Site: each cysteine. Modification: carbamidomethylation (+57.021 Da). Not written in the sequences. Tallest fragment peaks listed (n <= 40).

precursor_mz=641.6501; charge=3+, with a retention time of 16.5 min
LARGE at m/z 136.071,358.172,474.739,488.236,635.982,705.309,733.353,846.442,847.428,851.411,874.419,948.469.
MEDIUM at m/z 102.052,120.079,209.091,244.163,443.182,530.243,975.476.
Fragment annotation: nothing assigned
Peptide: no confident match

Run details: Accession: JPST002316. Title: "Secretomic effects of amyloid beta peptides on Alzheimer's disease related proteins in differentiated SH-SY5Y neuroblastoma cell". The analysed material came from Homo sapiens. The protease used was trypsin. These are HCD spectra.